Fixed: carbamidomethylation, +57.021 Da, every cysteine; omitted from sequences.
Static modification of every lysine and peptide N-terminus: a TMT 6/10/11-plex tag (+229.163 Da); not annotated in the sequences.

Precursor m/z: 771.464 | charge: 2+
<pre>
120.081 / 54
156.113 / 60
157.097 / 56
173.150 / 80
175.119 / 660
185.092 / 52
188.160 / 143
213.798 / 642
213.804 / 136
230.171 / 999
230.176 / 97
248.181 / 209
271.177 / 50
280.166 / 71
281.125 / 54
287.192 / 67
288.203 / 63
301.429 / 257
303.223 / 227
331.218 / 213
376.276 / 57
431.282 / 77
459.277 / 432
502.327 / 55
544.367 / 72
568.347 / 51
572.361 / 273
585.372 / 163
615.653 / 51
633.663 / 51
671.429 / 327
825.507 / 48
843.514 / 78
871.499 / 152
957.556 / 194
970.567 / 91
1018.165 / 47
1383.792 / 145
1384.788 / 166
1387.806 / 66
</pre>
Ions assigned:
m/z 175.119: y1 +R
m/z 288.203: y2 +I
m/z 585.372: y5 +PSI
m/z 871.499: y8 +TAN
m/z 970.567: y9 +V
m/z 331.218: b1 +T
m/z 459.277: b2 +Q
m/z 572.361: b3 +L
m/z 671.429: b4 +V
m/z 843.514: b6 +TA
m/z 957.556: b7 +N
m/z 271.177: y2-NH3
m/z 568.347: y5-NH3
m/z 825.507: b6-H2O
m/z 303.223: a1
m/z 431.282: a2
m/z 544.367: a3
m/z 157.097: PS-CO internal
m/z 185.092: PS internal
m/z 230.171: cleaved tag
Candidate peptides:
1. TQLVTANPSIIR, probability 0.99
Modified residues: only the fixed ones
Formula: C65[13C]4H121N18[15N]O20
Monoisotopic mass: 1540.9140 Da
Backbone bonds with an ion: 8 of 11
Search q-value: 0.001
Organism: Mus musculus

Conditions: The sample was prepared from Mus musculus. Sample details: run type: fraction series; material: hippocampus; time: 12 months of age; extract: RIPA-insoluble fraction (8 M urea, 2% SDS); tmt mix: wild type and N40K transgenic; fraction: 15. Proteins were digested with trypsin. Acquisition details: instrument Q Exactive HF, fragmentation HCD.